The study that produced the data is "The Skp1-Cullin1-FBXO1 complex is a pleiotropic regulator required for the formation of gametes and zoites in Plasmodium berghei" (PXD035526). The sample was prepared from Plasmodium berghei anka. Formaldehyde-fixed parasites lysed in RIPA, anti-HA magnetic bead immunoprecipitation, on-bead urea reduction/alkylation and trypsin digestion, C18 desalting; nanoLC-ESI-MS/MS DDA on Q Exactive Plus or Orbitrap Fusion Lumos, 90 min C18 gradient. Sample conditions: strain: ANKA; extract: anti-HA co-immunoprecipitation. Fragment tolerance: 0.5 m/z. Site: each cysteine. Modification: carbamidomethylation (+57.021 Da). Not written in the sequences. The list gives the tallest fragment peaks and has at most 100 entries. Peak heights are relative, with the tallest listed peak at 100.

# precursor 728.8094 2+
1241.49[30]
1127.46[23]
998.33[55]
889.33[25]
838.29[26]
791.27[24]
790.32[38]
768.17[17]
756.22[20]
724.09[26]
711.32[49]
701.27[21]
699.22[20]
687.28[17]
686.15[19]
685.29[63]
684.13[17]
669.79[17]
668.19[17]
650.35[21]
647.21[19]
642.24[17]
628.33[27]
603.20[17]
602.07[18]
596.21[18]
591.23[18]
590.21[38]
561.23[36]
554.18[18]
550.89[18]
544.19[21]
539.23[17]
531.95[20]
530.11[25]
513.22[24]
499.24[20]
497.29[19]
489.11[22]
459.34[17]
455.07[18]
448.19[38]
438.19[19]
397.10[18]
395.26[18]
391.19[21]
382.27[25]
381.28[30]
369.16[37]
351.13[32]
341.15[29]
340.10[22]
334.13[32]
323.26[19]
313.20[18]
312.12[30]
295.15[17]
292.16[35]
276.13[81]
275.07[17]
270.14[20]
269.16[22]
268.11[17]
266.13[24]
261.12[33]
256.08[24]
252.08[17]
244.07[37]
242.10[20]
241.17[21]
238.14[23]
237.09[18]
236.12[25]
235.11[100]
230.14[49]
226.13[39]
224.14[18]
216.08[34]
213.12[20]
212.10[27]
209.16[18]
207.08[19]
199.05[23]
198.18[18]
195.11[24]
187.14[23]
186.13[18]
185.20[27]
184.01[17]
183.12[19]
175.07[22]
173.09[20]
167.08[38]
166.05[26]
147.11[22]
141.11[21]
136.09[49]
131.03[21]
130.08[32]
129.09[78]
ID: TNNECNYIGDTR
ID confidence: high, 99%
Calculated mass: 1455.6049 Da; Precursor error: -0.4 ppm; Residues the ladder does not order: T1-N2, N6-Y7
Peak labels: 175.07 = y(1) +R; 276.13 = y(2) +T; 391.19 = y(3) +D; 448.19 = y(4) +G; 561.23 = y(5) +I; 838.29 = y(7) +NY; 998.33 = y(8) +C; 1127.46 = y(9) +E; 1241.49 = y(10) +N; 216.08 = b(2) +TN; 544.19 = y(5)-NH3; 199.05 = b(2)-NH3; 312.12 = b(3)-H2O; 602.07 = b(5)-NH3; 136.09 = imm(Y)